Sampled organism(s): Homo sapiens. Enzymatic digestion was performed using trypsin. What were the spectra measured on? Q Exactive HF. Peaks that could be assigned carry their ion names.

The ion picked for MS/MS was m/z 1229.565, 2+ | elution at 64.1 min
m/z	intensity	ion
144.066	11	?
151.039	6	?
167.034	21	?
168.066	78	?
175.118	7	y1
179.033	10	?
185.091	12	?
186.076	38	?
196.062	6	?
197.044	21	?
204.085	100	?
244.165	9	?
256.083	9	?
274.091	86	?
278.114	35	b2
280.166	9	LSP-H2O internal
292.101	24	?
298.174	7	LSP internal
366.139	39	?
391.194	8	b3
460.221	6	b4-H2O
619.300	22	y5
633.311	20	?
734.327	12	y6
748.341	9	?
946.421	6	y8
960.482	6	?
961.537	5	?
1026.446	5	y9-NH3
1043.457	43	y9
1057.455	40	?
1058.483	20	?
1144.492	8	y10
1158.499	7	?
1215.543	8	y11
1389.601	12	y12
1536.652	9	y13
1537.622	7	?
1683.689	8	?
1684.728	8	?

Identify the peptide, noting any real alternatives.
YNLSPSIFFC[Propionamide]ATPPDDGNLC[Carbamidomethyl]R
Certainty: 0.90
Runners-up: n/a

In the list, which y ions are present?
y1, y5, y6, y8, y9, y10, y11, y12 and y13.

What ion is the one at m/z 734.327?
At m/z 734.327 the ion is y6, which denotes the last 6 residues (DGNLCR), charge 1+.

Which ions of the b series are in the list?
b2 and b3.

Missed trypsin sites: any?
No site was missed.